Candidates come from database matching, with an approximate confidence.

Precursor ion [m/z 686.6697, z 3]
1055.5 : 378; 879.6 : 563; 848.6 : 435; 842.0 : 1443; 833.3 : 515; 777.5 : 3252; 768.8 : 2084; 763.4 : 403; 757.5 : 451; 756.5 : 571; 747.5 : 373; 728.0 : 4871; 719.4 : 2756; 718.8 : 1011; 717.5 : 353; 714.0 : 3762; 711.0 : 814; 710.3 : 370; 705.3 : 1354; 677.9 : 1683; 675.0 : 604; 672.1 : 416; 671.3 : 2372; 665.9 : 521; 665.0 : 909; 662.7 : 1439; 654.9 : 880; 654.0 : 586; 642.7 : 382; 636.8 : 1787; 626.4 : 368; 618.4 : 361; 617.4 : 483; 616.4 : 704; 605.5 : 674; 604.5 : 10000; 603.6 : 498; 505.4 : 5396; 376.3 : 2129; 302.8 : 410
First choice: NDANC[Carbamidomethyl]IHMVDNGIVEK[TMT6plex]
Posterior probability: 0.99
Calculated mass: 2056.9873 Da; Precursor error: -0.0 ppm; Intensity explained: 63%; Backbone bonds with an ion: 6 of 15; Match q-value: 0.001; Species: Homo sapiens; Order not shown by the fragments: N1-A3, N4-V9, D10-G12
Ion assignments: 302.8 y3++, 376.3 y1, 505.4 y2, 604.5 y3, 605.5 y3 iso1, 662.7 b12-H2O++ or b12-NH3++, 671.3 b12++ or b6-NH3, 717.5 y4, 718.8 b13-H2O++, 728.0 b13++, 756.5 y5-H2O, 768.8 b14-H2O++ or b14-NH3++, 777.5 b14++, 842.0 b15++, 879.6 y13++, 1055.5 b9

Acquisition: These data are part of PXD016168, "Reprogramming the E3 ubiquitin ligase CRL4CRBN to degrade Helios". The sample is from Homo sapiens. Experimental condition: run type: fraction series; strain: Jurkat; material: cells; health: T-cell acute lymphoblastic leukemia cell line; time: 4 hours; tmt channels: vehicle (DMSO) x3, ALV1 1 µM, ALV2 1 µM; fraction: 22. The proteins were cleaved with trypsin. Recorded with CID fragmentation (instrument: Orbitrap Fusion Lumos). Fragments were measured at unit resolution, so match them within 0.5 m/z.